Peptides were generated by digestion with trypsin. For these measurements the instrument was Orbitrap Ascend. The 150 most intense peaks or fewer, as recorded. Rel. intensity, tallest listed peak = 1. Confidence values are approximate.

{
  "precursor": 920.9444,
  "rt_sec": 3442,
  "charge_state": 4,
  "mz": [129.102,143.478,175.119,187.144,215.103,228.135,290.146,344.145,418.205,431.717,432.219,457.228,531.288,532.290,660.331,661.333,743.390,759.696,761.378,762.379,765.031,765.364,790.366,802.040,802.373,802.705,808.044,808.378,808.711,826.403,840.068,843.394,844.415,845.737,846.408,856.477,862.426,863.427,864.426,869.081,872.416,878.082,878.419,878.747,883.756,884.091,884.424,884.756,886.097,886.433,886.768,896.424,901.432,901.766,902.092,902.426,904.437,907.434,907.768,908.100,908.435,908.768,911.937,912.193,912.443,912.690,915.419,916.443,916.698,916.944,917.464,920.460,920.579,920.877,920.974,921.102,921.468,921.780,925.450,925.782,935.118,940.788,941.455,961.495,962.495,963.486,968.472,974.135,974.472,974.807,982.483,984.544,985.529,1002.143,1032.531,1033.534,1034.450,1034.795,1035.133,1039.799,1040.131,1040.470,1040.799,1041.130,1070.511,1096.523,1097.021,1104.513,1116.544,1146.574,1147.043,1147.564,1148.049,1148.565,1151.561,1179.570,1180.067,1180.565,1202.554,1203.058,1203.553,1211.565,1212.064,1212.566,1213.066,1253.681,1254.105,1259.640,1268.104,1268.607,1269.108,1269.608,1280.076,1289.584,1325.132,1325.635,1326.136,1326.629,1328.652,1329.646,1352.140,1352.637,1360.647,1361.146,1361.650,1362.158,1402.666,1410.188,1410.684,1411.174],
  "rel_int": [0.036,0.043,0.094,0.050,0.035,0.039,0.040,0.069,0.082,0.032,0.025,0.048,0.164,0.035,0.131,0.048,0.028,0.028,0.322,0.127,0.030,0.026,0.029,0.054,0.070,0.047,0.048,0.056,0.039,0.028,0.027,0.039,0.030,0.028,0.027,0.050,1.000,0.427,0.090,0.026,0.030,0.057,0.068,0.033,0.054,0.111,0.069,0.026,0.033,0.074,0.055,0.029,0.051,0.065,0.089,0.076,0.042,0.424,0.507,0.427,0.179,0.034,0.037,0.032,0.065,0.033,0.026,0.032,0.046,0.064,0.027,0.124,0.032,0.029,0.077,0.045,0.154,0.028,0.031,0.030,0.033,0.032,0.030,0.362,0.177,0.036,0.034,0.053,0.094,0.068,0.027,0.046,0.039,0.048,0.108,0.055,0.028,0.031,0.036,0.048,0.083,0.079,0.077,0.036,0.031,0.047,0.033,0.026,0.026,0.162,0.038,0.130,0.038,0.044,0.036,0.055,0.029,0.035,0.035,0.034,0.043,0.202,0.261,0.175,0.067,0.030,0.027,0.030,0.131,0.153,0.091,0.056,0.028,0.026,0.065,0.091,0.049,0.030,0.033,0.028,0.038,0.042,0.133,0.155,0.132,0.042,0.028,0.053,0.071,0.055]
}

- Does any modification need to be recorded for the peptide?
  Yes (oxidation on M11 and oxidation on M12).

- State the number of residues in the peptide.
  Peptide length = 32 residues.

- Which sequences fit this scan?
  * VDELKGTLQTM[Oxidation]M[Oxidation]AENIRDNTELNAVTTELQDR (very likely)

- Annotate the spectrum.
  175.119,y1 +R
290.146,y2 +D
418.205,y3 +Q
531.288,y4 +L
660.331,y5 +E
761.378,y6 +T
862.426,y7 +T
431.717,y7 2+
961.495,y8 +V
1032.531,y9 +A
1146.574,y10 +N
1151.561,y20 2+
215.103,b2 +VD
344.145,b3 +E
457.228,b4 +L
743.390,b7 +KGT
856.477,b8 +L
984.544,b9 +Q
790.366,b14 2+
1096.523,b19 2+
1147.043,b20 2+ +T
765.031,b20 3+
1211.565,b21 2+ +E
808.044,b21 3+
1268.104,b22 2+ +L
1325.132,b23 2+ +N
883.756,b23 3+
1360.647,b24 2+ +A
907.434,b24 3+
1410.188,b25 2+ +V
974.135,b26 3+ +T
844.415,y7-H2O
1289.584,y22-H2O 2+
1202.554,b21-H2O 2+
1352.140,b24-NH3 2+
916.443,precursor-H2O 4+
916.698,precursor-NH3 4+
228.135,internal NI
432.219,y7 2+ 13C
532.290,y4 13C
661.333,y5 13C
762.379,y6 13C
765.364,b20 3+ 13C
808.378,b21 3+ 13C
808.711,b21 3+ 13C2
863.427,y7 13C
864.426,y7 13C2
884.091,b23 3+ 13C
884.424,b23 3+ 13C2
884.756,b23 3+ 13C3
907.768,b24 3+ 13C
908.100,b24 3+ 13C2
908.435,b24 3+ 13C3
916.944,precursor-NH3 4+ 13C
962.495,y8 13C
974.472,b26 3+ 13C
974.807,b26 3+ 13C2
1033.534,y9 13C
1097.021,b19 2+ 13C
1203.058,b21-H2O 2+ 13C
1203.553,b21-H2O 2+ 13C2
1212.064,b21 2+ 13C
1212.566,b21 2+ 13C2
1213.066,b21 2+ 13C3
1268.607,b22 2+ 13C
1269.108,b22 2+ 13C2
1269.608,b22 2+ 13C3
1325.635,b23 2+ 13C
1326.136,b23 2+ 13C2
1326.629,b23 2+ 13C3
1352.637,b24-NH3 2+ 13C
1361.146,b24 2+ 13C
1361.650,b24 2+ 13C2
1362.158,b24 2+ 13C3
1410.684,b25 2+ 13C
1411.174,b25 2+ 13C2

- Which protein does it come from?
  Chromosome condensation protein dpy-27 (dpy-27, P48996), residues 529 to 560.

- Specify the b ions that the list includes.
  b2, b3, b4, b7, b8, b9, b14, b19, b20, b21, b22, b23, b24, b25 and b26.

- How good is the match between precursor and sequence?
  Theoretical m/z 920.9490; mass error -5.0 ppm.